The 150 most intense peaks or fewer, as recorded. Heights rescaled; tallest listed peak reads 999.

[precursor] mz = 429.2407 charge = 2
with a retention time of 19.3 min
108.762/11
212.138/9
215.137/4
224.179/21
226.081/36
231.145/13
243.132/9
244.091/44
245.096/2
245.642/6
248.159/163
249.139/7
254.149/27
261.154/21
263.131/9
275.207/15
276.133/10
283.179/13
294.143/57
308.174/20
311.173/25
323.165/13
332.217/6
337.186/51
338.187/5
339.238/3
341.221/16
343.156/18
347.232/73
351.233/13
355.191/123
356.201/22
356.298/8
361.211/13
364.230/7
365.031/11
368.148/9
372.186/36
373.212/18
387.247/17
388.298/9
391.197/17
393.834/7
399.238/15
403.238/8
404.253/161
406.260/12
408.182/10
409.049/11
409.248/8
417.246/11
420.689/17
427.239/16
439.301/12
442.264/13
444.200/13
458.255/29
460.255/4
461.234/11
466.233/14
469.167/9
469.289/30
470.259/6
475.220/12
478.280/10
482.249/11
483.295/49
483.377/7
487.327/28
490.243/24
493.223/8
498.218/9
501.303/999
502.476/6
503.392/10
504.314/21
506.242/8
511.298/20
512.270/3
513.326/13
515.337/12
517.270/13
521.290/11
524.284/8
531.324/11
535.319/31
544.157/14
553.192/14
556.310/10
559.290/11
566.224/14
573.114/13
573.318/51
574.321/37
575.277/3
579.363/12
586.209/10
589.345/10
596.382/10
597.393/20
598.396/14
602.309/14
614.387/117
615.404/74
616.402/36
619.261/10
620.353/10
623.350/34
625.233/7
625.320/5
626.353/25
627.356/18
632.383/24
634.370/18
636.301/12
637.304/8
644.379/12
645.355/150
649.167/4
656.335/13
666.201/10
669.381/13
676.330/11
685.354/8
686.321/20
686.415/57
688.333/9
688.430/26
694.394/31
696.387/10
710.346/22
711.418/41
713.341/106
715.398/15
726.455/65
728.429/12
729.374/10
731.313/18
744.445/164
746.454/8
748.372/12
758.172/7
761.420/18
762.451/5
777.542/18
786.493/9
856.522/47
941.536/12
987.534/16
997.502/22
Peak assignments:
- y2 +TK, 248.16
- y3 +V, 347.23
- y4 +G, 404.25
- y5 +P, 501.30
- y6 +I, 614.39
- y7 +N, 728.43
- b2 +EN, 244.09
- y5-H2O, 483.30
- y6-H2O, 596.38
- y7-NH3++, 356.20
- b2-H2O, 226.08
- int(PGV), 254.15
- b2 isotope, 245.10
Putative IDs:
  ENIPGVTK, very strong
Mods: none; Mass error: +1.6 ppm; Share of listed intensity explained: 39%; Measured neutral mass: 856.467 Da

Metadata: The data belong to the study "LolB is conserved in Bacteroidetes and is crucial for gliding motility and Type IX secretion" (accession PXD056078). Species: Flavobacterium johnsoniae. The peptides come from proteins digested with trypsin. Measurements were performed with timsTOF Pro as the instrument.